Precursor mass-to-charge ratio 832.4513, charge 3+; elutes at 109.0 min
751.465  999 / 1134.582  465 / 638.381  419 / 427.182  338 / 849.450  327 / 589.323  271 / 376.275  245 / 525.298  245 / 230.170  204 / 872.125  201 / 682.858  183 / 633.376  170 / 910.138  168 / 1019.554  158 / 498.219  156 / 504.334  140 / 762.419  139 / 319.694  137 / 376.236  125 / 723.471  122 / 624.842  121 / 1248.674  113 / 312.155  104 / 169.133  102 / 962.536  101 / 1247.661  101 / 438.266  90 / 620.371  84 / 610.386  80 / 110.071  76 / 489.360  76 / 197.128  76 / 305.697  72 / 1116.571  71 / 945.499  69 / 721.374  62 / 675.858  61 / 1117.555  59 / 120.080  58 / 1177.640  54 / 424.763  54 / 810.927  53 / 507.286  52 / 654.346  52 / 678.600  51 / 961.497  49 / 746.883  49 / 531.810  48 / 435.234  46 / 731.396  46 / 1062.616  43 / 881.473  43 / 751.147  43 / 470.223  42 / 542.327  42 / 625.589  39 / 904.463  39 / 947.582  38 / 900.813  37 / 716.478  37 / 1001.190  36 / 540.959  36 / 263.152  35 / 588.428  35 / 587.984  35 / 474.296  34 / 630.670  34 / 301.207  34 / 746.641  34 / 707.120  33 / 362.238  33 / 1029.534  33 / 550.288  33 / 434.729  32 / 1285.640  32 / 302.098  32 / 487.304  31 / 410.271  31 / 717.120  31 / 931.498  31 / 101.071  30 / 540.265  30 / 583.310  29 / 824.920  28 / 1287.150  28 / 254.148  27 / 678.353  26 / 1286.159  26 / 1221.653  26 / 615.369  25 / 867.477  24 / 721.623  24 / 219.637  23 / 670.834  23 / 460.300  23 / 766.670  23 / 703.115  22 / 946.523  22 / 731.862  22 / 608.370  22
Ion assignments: 101.071 [imm(Q)], 110.071 [imm(H)], 169.133 [internal PV-CO], 197.128 [internal PV], 219.637 [b2^2+], 230.170 [whole tag], 254.148 [b3-H2O^2+], 263.152 [b3^2+], 301.207 [b1], 302.098 [internal DDA], 312.155 [internal PVD], 319.694 [b4^2+], 376.236 [b5^2+], 376.275 [y1], 410.271 [a2], 424.763 [b6^2+], 427.182 [internal PVDD], 438.266 [b2], 474.296 [b7^2+], 487.304 [y2-NH3], 498.219 [internal PVDDA], 504.334 [y2], 507.286 [b3-H2O], 525.298 [b3], 531.810 [b8^2+], 589.323 [b9^2+], 610.386 [a4], 615.369 [y3-H2O], 620.371 [b4-H2O], 624.842 [b10^2+], 633.376 [y3], 638.381 [b4], 723.471 [a5], 751.465 [b5], 762.419 [y4], 849.450 [y5], 945.499 [y6-NH3], 947.582 [b7], 962.536 [y6], 1019.554 [y7], 1029.534 [y17^2+], 1062.616 [b8], 1116.571 [y8-H2O], 1117.555 [y8-NH3], 1134.582 [y8], 1177.640 [b9], 1247.661 [y9], 1248.674 [b10]
Match: [TMT6plex]-AHSLLPVDDAIN[Deamidated]GLSEEQK[TMT6plex]
Confidence: high, 99%
Modified residues: a TMT 6/10/11-plex tag on the N-terminus, deamidation on N12 and a TMT 6/10/11-plex tag on K19
Chemical formula: C103[13C]8H181N25[15N]2O37
Calculated mass: 2494.3321 Da
Mass error: -0.0 ppm
Matched intensity: 73%
Backbone bonds with an ion: 18 of 18
Protein: Isovaleryl-CoA dehydrogenase, mitochondrial (IVD, A0ABI7Y7Z3)
Protein positions: 35-53
Neutral mass: 2494.332 Da
Residues whose order the peaks leave open: none

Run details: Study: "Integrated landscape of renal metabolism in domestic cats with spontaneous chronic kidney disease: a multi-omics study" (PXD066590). Derived from Felis catus. Sample details: material: kidney medulla. Digested with trypsin. Measured on Orbitrap Fusion Lumos.